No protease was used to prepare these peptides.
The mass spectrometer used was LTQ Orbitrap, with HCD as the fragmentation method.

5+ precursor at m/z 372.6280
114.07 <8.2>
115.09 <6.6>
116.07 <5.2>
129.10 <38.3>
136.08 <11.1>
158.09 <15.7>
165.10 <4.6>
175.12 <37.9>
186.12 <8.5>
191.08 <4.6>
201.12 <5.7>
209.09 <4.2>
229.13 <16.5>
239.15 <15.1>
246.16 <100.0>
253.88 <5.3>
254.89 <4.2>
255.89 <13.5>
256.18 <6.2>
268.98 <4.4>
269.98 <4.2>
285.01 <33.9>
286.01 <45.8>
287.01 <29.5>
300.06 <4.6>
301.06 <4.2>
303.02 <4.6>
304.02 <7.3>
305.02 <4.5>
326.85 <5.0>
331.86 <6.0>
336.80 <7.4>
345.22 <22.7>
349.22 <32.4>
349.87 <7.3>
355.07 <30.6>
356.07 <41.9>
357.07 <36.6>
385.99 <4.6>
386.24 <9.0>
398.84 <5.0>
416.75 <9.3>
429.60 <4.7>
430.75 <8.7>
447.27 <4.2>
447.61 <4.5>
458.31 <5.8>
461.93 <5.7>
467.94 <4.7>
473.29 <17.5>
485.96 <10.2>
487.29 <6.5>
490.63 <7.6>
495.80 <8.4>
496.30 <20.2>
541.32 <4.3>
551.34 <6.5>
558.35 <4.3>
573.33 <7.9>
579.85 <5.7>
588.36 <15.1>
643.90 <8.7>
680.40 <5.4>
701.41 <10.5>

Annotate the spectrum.
175.12 y1 +R, 246.16 y2 +A, 345.22 y3 +V, 458.31 y4 +L, 573.33 y5 +D, 256.18 b2 +VR, 541.32 b4 +VW, 349.22 b5++ +R, 430.75 b6++ +Y, 487.29 b7++ +L, 551.34 b8++ +K, 579.85 b9++ +G, 643.90 b10++ +K, 429.60 b10+++, 701.41 b11++ +D, 467.94 b11+++, 158.09 y1-NH3, 229.13 y2-NH3, 239.15 b2-NH3, 680.40 b5-NH3, 136.08 immonium Y

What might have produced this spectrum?
VRVWRYLKGKDLVAR
Match probability: 99%

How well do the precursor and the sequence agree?
Calculated m/z: 372.6283; error: -0.9 ppm.